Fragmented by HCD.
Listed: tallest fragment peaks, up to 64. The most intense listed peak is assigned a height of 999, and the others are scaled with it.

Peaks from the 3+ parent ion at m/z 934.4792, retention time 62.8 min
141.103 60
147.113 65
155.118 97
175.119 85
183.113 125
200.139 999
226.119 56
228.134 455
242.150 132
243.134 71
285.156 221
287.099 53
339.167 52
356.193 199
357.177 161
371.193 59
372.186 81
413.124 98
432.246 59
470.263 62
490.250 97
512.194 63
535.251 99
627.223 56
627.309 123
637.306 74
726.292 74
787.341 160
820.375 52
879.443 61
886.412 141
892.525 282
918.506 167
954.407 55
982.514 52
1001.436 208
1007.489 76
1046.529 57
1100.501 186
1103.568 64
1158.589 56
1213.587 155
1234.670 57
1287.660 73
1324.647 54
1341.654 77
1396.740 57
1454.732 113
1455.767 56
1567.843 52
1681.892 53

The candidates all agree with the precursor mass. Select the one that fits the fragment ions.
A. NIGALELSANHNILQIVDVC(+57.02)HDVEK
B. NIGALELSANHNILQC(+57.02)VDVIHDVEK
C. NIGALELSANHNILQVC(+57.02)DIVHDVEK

A

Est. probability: 0.99
Annotation: a2 = 200.139, b2 = 228.134, b3 = 285.156, y8 = 1001.436, b4 = 356.193, y9 = 1100.501, y6 = 787.341, y10 = 1213.587, y7 = 886.412, int LQ = 242.150, y5 = 627.309, y12 = 1454.732, int C(+57.02)HD = 413.124, y4 = 490.250, y11 = 1341.654, y23^2 = 1287.660, int LE = 243.134, y1 = 147.113, int DVC(+57.02)H = 512.194, int GALE = 371.193, b4-17 = 339.167